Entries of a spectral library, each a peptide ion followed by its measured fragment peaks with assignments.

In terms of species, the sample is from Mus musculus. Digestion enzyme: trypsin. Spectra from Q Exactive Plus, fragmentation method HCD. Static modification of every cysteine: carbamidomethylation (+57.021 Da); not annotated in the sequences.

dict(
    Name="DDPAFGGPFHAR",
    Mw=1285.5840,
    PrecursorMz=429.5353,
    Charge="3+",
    productMz=[959.481, 888.445, 741.377, 684.355, 644.360, 643.311, 627.332, 612.283, 530.282, 528.771, 496.289, 485.310, 480.245, 475.225, 444.726, 383.214, 371.193, 359.028, 352.850, 342.683, 314.171, 288.202, 278.098, 276.102, 260.196, 253.166, 246.181, 246.155, 233.164, 231.061, 219.112, 216.122, 215.137, 211.143, 205.096, 203.066, 201.123, 199.180, 197.128, 192.109, 191.118, 187.143, 185.055, 183.149, 175.119, 173.128, 171.112, 169.133, 169.097, 159.076, 157.133, 147.113, 143.117, 141.102, 136.075, 130.086, 129.102, 120.081, 115.087, 112.087, 110.071, 104.053, 102.055, 101.071],
    i=[176, 288, 764, 169, 160, 74, 230, 66, 207, 66, 73, 82, 142, 91, 464, 362, 390, 388, 156, 329, 237, 177, 103, 135, 72, 82, 89, 328, 106, 135, 86, 158, 73, 92, 74, 266, 139, 89, 71, 77, 304, 143, 654, 66, 395, 143, 72, 75, 427, 95, 190, 188, 100, 584, 350, 111, 353, 1000, 67, 67, 401, 69, 94, 69],
    ann=["y9", "y8", "y7", "y6", "", "", "y5", "", "y4", "y10++", "", "", "y9++", "", "y8++", "y3", "y7++", "", "y10+++", "y6++", "y5++", "", "", "", "", "", "", "y2", "", "b2", "int AF", "", "", "", "int FG", "a2", "", "", "", "y3++", "int AF-CO", "", "", "", "y1", "", "", "", "int PA", "", "", "", "", "int PA-CO", "", "", "", "immonium F", "", "immonium R-NH3", "immonium H", "", "", ""]
)
Match confidence: firm, 99%

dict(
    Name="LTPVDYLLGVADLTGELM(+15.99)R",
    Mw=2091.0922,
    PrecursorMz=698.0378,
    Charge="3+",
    productMz=[1393.765, 1226.687, 1177.575, 1164.676, 1120.579, 1113.592, 1093.630, 1043.545, 1021.498, 1003.483, 972.538, 957.499, 954.537, 951.462, 950.439, 949.576, 928.522, 886.466, 857.476, 835.431, 829.482, 802.438, 784.422, 771.433, 758.408, 722.351, 701.390, 689.352, 673.390, 661.358, 658.352, 621.301, 588.305, 560.308, 557.304, 475.222, 456.248, 447.222, 435.239, 392.182, 371.238, 343.159, 329.183, 312.155, 254.149, 233.165, 229.119, 228.134, 226.119, 215.139, 214.118, 201.123, 199.181, 197.128, 187.144, 183.112, 175.119, 173.129, 169.134, 169.085, 159.091, 157.097, 152.107, 147.112],
    i=[91, 78, 305, 76, 83, 283, 84, 234, 463, 74, 73, 434, 177, 192, 373, 244, 71, 509, 186, 291, 74, 88, 104, 278, 569, 974, 299, 102, 94, 100, 899, 1000, 473, 81, 763, 314, 91, 94, 174, 83, 170, 92, 68, 639, 89, 172, 95, 75, 163, 485, 91, 182, 68, 191, 406, 71, 249, 83, 271, 72, 70, 214, 107, 204],
    ann=["", "", "y11", "", "y10", "y11-CH4SO", "", "", "y9", "y9-H2O", "b9", "y9-CH4SO", "b9-H2O", "", "", "", "", "y8-CH4SO", "", "y7", "", "b7", "b7-H2O", "y7-CH4SO", "", "y6", "int PVDYLL", "b6", "", "a6", "y6-CH4SO", "y5", "int PVDYL", "", "y5-CH4SO", "int PVDY", "", "", "y3", "int DYL", "y3-CH4SO", "int GVAD", "", "int PVD", "", "", "", "int GVA", "", "b2", "", "", "", "b2-H2O", "a2", "", "y1", "", "", "", "", "", "", ""]
)
Match confidence: firm, 99%